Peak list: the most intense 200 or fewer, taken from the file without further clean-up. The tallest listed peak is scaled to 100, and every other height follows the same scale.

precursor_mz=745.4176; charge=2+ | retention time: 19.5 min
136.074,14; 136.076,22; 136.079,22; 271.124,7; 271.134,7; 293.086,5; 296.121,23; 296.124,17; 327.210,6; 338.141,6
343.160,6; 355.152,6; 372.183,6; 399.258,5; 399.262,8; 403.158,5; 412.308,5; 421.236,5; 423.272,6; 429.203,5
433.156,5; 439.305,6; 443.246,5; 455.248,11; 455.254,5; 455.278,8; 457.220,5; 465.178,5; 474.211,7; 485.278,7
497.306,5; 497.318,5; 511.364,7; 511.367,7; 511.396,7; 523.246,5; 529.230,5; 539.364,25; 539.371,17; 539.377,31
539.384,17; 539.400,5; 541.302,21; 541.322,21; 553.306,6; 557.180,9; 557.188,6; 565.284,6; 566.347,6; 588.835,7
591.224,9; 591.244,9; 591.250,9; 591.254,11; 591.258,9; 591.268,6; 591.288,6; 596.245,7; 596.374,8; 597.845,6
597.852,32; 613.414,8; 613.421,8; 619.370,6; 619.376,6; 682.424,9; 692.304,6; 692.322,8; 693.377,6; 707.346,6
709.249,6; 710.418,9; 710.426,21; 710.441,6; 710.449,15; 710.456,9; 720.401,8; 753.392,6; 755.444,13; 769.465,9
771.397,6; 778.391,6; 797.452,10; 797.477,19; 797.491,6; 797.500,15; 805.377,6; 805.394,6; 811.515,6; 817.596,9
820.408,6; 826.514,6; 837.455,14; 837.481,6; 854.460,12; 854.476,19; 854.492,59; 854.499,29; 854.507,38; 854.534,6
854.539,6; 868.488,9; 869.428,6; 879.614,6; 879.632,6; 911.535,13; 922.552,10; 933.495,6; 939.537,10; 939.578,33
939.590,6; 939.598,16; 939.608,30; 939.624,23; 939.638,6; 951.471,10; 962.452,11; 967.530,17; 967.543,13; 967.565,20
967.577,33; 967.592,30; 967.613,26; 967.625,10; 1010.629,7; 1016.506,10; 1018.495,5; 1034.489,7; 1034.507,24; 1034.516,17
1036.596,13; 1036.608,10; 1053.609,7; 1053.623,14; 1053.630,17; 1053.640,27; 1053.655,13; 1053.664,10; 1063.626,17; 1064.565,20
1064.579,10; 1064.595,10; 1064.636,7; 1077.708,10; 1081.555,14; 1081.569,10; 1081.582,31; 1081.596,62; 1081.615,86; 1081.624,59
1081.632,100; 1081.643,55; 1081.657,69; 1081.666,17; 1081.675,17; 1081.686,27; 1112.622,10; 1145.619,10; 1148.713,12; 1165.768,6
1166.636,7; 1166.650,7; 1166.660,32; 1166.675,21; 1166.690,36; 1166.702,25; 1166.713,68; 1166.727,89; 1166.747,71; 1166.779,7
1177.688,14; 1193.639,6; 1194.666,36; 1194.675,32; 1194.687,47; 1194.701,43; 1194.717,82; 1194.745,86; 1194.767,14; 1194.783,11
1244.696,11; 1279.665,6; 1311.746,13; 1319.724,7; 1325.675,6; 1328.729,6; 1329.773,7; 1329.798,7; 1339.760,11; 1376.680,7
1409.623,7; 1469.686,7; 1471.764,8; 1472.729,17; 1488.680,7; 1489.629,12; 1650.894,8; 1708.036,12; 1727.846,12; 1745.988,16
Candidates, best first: {"VARIVGNSGLNIYN": "confident"}
Modified residues: none; Formula: C65H108N20O20; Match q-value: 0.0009; Source protein: Lysosomal protective protein (CTSA, P10619); Position in protein: 263-276; Observed mass: 1488.821 Da; Order not fixed by the main ion series: V1-A2, I4-V5, Y13-N14
Interpreted peaks: immonium Y at 136.076 | y2 at 296.124 | b3 at 327.210 | b4-NH3 at 423.272 | a5 at 511.367 | y4 at 523.246 | b5 at 539.364 | b11 2+ at 541.302 | b12-H2O 2+ at 588.835 | b6 at 596.374 | b12 2+ at 597.852 | y6 at 693.377 | b7 at 710.426 | a8 at 769.465 | b8 at 797.452 | b9-NH3 at 837.455 | b9 at 854.492 | a10 at 939.578 | y9 at 951.471 | b10 at 967.565 | a11 at 1053.609 | b11-H2O at 1063.626 | b11-NH3 at 1064.579 | b11 at 1081.615 | y11-H2O at 1145.619 | a12 at 1166.702 | b12-NH3 at 1177.688 | b12 at 1194.701 | y12 at 1319.724 | b13-H2O at 1339.760
Probably co-isolated: IDNITQIEDATEK, charge 2, m/z 745.38; its peaks: b3 at 343.160 | y6 at 692.304 | y7 at 805.394 | y9 at 1034.507

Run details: Origin (species): Homo sapiens. Sample details: run type: fraction series; strain: IHW09063; material: HLA-homozygous B lymphoblastoid cells; medium: RPMI with 15% fetal bovine serum and sodium pyruvate; extract: HLA-DQ-bound peptides (SPVL3 antibody affinity eluate); fraction: RP-HPLC fraction 20. No enzymatic digestion preceded the measurement of these peptides. MS/MS acquired on TripleTOF 5600.